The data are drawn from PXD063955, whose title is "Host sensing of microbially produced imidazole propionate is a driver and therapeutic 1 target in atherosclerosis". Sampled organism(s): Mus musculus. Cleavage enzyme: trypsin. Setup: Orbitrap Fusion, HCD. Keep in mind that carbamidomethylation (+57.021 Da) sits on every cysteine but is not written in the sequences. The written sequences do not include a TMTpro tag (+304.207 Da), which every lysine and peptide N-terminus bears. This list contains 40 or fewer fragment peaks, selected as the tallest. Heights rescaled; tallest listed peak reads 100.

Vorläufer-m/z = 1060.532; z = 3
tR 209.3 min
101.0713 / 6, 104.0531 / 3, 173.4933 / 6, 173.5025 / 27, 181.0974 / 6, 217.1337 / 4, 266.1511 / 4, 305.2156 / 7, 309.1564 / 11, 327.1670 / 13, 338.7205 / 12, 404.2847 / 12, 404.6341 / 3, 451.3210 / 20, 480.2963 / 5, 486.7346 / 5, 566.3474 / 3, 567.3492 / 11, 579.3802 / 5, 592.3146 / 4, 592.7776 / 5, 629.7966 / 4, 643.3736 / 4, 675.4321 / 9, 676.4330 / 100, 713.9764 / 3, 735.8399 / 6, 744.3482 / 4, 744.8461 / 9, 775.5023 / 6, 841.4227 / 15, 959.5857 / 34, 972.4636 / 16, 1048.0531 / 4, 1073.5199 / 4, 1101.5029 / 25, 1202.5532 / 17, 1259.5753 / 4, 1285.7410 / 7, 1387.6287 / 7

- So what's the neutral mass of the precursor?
  Evaluating 3 × (m/z − 1.00728) gives 3178.574 Da.

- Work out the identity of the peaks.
  101.0713 (Q immonium), 104.0531 (M immonium), 305.2156 (whole tag), 309.1564 (int. PTQ-H2O), 327.1670 (int. PTQ), 338.7205 (y3²⁺), 404.2847 (b1), 451.3210 (y1), 480.2963 (y6²⁺), 567.3492 (b2), 579.3802 (y2), 643.3736 (y9²⁺), 676.4330 (y3), 775.5023 (y4), 841.4227 (b4), 959.5857 (y6), 972.4636 (b5), 1101.5029 (b6), 1202.5532 (b7), 1259.5753 (b8), 1285.7410 (y9), 1387.6287 (b9)

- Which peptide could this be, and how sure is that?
  VYCNMETGQTCVFPTQPSVPQK
P(correct): 0.99